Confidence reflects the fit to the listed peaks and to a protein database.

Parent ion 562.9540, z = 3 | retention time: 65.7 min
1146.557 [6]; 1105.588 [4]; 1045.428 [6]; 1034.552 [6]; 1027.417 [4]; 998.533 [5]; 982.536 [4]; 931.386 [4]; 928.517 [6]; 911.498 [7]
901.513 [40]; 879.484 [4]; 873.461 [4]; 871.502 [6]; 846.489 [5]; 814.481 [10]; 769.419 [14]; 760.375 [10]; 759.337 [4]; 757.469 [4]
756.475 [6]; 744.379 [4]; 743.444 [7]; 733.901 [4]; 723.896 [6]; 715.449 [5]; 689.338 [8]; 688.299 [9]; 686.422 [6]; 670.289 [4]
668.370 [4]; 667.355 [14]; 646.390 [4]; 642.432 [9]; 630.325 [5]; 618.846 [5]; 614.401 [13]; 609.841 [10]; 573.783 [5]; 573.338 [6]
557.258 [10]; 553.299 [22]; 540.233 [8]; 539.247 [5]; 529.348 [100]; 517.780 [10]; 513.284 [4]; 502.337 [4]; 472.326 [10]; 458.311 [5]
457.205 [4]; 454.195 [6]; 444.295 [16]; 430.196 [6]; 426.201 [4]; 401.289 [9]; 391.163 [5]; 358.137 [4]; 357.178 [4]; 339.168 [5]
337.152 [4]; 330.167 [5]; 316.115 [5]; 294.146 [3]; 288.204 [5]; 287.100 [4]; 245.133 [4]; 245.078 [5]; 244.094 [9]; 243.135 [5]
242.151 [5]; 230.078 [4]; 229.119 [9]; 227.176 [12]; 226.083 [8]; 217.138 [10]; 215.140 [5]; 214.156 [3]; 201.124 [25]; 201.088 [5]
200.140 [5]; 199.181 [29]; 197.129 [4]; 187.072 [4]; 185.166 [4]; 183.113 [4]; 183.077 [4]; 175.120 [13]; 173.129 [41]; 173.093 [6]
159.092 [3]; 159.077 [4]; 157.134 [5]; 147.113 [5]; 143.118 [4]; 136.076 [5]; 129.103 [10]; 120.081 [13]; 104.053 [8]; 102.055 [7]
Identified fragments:
* 102.055 = immonium E
* 104.053 = immonium M
* 175.120 = y1
* 214.156 = a2
* 242.151 = b2
* 244.094 = int. AGD
* 287.100 = int. GDN
* 288.204 = y2
* 316.115 = int. DEA
* 339.168 = b3-H2O
* 357.178 = b3
* 358.137 = int. AGDN
* 401.289 = y3
* 472.326 = y4
* 529.348 = y5
* 539.247 = b5-H2O
* 540.233 = b5-NH3
* 557.258 = b5
* 642.432 = y6
* 670.289 = b6-H2O
* 688.299 = b6
* 756.475 = y7
* 759.337 = b7
* 871.502 = y8
* 911.498 = y9-NH3
* 928.517 = y9
* 931.386 = b9
* 982.536 = y10-NH3
* 1027.417 = b10-H2O
* 1045.428 = b10
Peptide call: QLDEAMAGDNIGALLR
Confidence: almost certain
PTMs: none; Molecular formula: C70H119N21O25S; Calculated monoisotopic mass: 1685.8407 Da; Mass error: -0.3 ppm; Matched intensity: 34%; Neutral mass: 1685.840 Da; Residues the ladder does not order: Q1-L2, E4-A5

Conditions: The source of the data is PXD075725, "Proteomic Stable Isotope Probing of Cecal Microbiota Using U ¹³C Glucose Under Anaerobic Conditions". The sample: organism: mouse cecal microbiota; treatment: 100% U-13C glucose labelling; medium: deoxygenated M9 medium with 0.3 g/L sodium thioglycolate; setting: anaerobic incubation. The proteins had been digested by trypsin. The mass spectrometer used was Orbitrap Fusion Lumos, with HCD as the fragmentation method.